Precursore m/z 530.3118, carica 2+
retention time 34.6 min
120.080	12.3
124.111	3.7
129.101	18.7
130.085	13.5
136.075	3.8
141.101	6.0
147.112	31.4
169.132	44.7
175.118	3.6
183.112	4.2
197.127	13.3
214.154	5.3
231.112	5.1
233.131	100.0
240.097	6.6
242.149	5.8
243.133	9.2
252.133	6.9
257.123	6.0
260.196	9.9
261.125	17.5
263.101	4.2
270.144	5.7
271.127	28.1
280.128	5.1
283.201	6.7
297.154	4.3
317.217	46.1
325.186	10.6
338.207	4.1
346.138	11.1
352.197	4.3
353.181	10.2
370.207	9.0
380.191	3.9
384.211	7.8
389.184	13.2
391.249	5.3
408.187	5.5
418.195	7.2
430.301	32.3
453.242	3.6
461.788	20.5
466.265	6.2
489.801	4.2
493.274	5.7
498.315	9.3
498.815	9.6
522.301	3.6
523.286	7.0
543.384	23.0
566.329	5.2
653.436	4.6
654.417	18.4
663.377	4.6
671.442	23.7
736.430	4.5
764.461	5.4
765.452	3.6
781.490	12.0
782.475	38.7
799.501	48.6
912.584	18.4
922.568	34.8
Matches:
1) M(ox)LQQLLGLK, probability 0.99
Modifications: oxidation on M1 | Chemical formula: C47H86N12O13S | Precursor mass error: -6.4 ppm | Explained intensity: 62% | Cleavages seen: 8 of 8 | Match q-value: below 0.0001 | From protein: Crossover junction endodeoxyribonuclease RuvC (ruvC, A5FK62) | Residues: 129-137 | Order not fixed by the main ion series: none
What each peak is: 129.10 -> y1-H2O | 130.09 -> y1-NH3 | 147.11 -> y1 | 197.13 -> b2-CH4SO | 214.15 -> internal LQ-CO | 233.13 -> a2 | 242.15 -> internal LQ | 257.12 -> internal QQ | 260.20 -> y2 | 261.13 -> b2 | 317.22 -> y3 | 325.19 -> b3-CH4SO | 370.21 -> internal LQQ | 389.18 -> b3 | 430.30 -> y4 | 453.24 -> b4-CH4SO | 498.32 -> p-CH4SO++ | 498.82 -> p-CH4SO++ iso1 | 543.38 -> y5 | 566.33 -> b5-CH4SO | 654.42 -> y6-NH3 | 671.44 -> y6 | 736.43 -> b7-CH4SO | 782.48 -> y7-NH3 | 799.50 -> y7 | 912.58 -> y8

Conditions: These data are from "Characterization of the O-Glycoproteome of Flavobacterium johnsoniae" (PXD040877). This one is from Flavobacterium johnsoniae UW101. The sample: strain: UW101; material: soluble fraction; extract: SDS-PAGE gel bands, trypsin digest. Digestion: trypsin. Recorded on Orbitrap Fusion Lumos.